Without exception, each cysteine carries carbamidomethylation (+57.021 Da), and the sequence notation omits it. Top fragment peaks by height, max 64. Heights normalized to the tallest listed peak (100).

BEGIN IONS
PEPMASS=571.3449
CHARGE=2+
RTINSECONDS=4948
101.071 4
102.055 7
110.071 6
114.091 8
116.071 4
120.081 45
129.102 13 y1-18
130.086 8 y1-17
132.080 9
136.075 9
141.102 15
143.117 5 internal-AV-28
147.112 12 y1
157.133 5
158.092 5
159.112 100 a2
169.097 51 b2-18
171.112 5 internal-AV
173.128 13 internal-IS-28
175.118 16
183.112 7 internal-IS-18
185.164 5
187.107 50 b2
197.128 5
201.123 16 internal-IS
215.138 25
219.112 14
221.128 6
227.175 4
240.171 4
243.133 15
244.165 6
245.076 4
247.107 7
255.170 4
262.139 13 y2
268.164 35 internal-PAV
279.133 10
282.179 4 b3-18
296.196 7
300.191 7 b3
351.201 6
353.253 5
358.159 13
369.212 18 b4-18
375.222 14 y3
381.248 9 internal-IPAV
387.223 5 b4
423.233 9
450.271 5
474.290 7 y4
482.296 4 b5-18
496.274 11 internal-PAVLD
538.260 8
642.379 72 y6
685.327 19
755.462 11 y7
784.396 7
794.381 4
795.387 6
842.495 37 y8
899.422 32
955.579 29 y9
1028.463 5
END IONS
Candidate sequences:
1. SVISIPAVLDK	0.99
Chemical formula: C52H92N12O16
Calculated mass: 1140.6754 Da
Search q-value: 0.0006
Source protein: BMA-MAOC-1 (bma-maoc-1, A0A0J9XM38)
Location: 100-110
Protein's organism: Brugia malayi
Measured neutral mass: 1140.675 Da

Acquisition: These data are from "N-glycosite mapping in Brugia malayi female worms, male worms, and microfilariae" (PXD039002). The sample under study is from Brugia malayi. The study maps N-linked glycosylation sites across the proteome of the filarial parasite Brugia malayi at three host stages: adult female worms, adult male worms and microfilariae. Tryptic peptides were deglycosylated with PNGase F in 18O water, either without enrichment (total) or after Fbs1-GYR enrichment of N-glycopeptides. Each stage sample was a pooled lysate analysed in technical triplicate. Recorded for this sample: material: microfilariae; time: microfilariae; treatment: PNGase F deglycosylation in 18O water; extract: total tryptic peptides (no enrichment). The protein sample was treated with trypsin for digestion. Note that the data were acquired on Q Exactive with HCD fragmentation.